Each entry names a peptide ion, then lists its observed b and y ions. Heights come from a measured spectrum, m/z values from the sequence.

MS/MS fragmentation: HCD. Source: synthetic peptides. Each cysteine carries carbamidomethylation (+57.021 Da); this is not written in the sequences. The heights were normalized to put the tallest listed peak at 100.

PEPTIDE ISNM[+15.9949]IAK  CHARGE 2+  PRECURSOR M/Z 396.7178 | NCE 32
147.113 : 20% [y1]
201.123 : 11% [b2]
218.150 : 24% [y2]
331.234 : 19% [y3]
462.202 : 11% [b4]
478.269 : 12% [y4]
592.312 : 20% [y5]
679.344 : 100% [y6]

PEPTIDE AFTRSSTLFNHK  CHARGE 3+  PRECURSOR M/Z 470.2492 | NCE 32
147.113 : 13% [y1]
219.113 : 13% [b2]
273.145 : 10% [y4²⁺]
284.172 : 36% [y2]
329.687 : 6% [y5²⁺]
380.211 : 5% [y6²⁺]
398.215 : 23% [y3]
476.262 : 4% [b4]
545.283 : 68% [y4]
563.294 : 4% [b5]
595.817 : 100% [y10²⁺]
650.326 : 15% [b6]
658.367 : 23% [y5]
669.352 : 54% [y11²⁺]
751.373 : 44% [b7]
759.415 : 6% [y6]
846.447 : 3% [y7]
864.457 : 9% [b8]
933.479 : 3% [y8]
1011.526 : 2% [b9]
1125.569 : 3% [b10]

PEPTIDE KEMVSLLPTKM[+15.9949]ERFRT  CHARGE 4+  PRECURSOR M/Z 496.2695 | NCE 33
120.066 : 15% [y1]
258.145 : 2% [b2]
389.185 : 2% [b3]
394.541 : 26% [y9³⁺]
423.235 : 2% [y3]
432.236 : 2% [y10³⁺]
488.254 : 3% [b4]
492.258 : 7% [y7²⁺]
500.281 : 1% [b9²⁺]
542.782 : 12% [y8²⁺]
575.286 : 11% [b5]
591.308 : 100% [y9²⁺]
647.850 : 6% [y10²⁺]
688.370 : 24% [b6]
704.392 : 2% [y11²⁺]
747.909 : 3% [y12²⁺]
797.443 : 1% [y13²⁺]
801.454 : 2% [b7]
855.414 : 1% [y6]

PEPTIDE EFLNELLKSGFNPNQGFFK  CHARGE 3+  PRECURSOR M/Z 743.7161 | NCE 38
147.113 : 27% [y1]
277.118 : 51% [b2]
294.181 : 44% [y2]
390.202 : 4% [b3]
419.216 : 22% [y7²⁺]
441.250 : 7% [y3]
498.271 : 40% [y4]
504.245 : 6% [b4]
626.330 : 23% [y5]
633.288 : 4% [b5]
685.846 : 16% [y12²⁺]
740.373 : 23% [y6]
742.388 : 7% [y13²⁺]
746.372 : 2% [b6]
798.930 : 2% [y14²⁺]
837.425 : 100% [y7]
920.473 : 4% [y16²⁺]
951.468 : 21% [y8]
977.015 : 1% [y17²⁺]
1098.537 : 5% [y9]
1155.558 : 19% [y10]
1242.590 : 35% [y11]
1370.685 : 13% [y12]
1483.769 : 5% [y13]

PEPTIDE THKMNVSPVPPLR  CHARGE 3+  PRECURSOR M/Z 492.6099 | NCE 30
175.119 : 8% [y1]
239.114 : 11% [b2]
241.658 : 22% [y4²⁺]
339.719 : 5% [y6²⁺]
356.184 : 2% [b6²⁺]
383.235 : 2% [y7²⁺]
385.256 : 8% [y3]
399.700 : 9% [b7²⁺]
448.226 : 19% [b8²⁺]
482.309 : 100% [y4]
497.761 : 3% [b9²⁺]
498.249 : 4% [b4]
581.377 : 8% [y5]
594.813 : 4% [b11²⁺]
612.292 : 4% [b5]
678.430 : 79% [y6]
711.361 : 6% [b6]
765.462 : 9% [y7]
798.393 : 9% [b7]
994.514 : 2% [b9]

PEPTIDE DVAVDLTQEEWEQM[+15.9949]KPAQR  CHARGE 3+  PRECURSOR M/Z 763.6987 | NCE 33
175.119 : 20% [y1]
215.103 : 98% [b2]
286.140 : 100% [b3]
303.178 : 5% [y2]
374.215 : 5% [y3]
385.208 : 5% [b4]
471.267 : 92% [y4]
595.293 : 5% [y9²⁺]
599.362 : 21% [y5]
659.814 : 4% [y10²⁺]
724.335 : 8% [y11²⁺]
746.398 : 11% [y6]
788.365 : 10% [y12²⁺]
838.888 : 23% [y13²⁺]
874.456 : 17% [y7]
895.431 : 16% [y14²⁺]
952.944 : 33% [y15²⁺]
1002.478 : 9% [y16²⁺]
1003.499 : 24% [y8]
1037.997 : 17% [y17²⁺]
1189.578 : 14% [y9]
1318.621 : 10% [y10]
1447.663 : 8% [y11]
1575.722 : 5% [y12]

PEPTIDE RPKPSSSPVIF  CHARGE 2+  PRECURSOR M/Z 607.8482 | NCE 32
166.086 : 33% [y1]
254.161 : 16% [b2]
279.170 : 30% [y2]
370.706 : 7% [b7²⁺]
382.256 : 5% [b3]
419.233 : 55% [b8²⁺]
468.767 : 85% [b9²⁺]
475.292 : 4% [y4]
479.309 : 1% [b4]
481.271 : 8% [y9²⁺]
525.309 : 25% [b10²⁺]
566.341 : 3% [b5]
653.373 : 5% [b6]
740.405 : 27% [b7]
837.458 : 3% [b8]
936.526 : 100% [b9]
961.535 : 8% [y9]
1049.610 : 10% [b10]

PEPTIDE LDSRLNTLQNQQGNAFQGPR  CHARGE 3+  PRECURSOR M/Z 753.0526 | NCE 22
272.172 : 9% [y2]
329.193 : 39% [y3]
457.252 : 26% [y4]
487.744 : 13% [y9²⁺]
521.288 : 22% [b9²⁺]
551.773 : 13% [y10²⁺]
578.309 : 17% [b10²⁺]
585.336 : 4% [b5]
604.320 : 35% [y5]
608.794 : 26% [y11²⁺]
642.339 : 52% [b11²⁺]
672.824 : 30% [y12²⁺]
675.357 : 22% [y6]
699.378 : 13% [b6]
706.368 : 61% [b12²⁺]
729.366 : 9% [y13²⁺]
734.879 : 13% [b13²⁺]
779.890 : 4% [y14²⁺]
789.400 : 17% [y7]
791.900 : 13% [b14²⁺]
800.426 : 17% [b7]
827.419 : 26% [b15²⁺]
846.422 : 100% [y8]
900.953 : 9% [b16²⁺]
913.510 : 39% [b8]
964.982 : 13% [b17²⁺]
974.480 : 52% [y9]
1041.569 : 35% [b9]
1102.539 : 9% [y10]
1155.612 : 13% [b10]
1216.582 : 17% [y11]
1283.670 : 9% [b11]

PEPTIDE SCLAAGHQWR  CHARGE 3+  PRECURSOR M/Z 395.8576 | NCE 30
175.119 : 27% [y1]
248.070 : 42% [b2]
313.662 : 59% [y4²⁺]
342.172 : 61% [y5²⁺]
361.154 : 3% [b3]
361.198 : 31% [y2]
377.691 : 76% [y6²⁺]
413.209 : 100% [y7²⁺]
469.751 : 37% [y8²⁺]
489.257 : 69% [y3]
549.767 : 2% [y9²⁺]
626.316 : 24% [y4]
683.337 : 64% [y5]
754.374 : 78% [y6]
825.411 : 45% [y7]
938.495 : 2% [y8]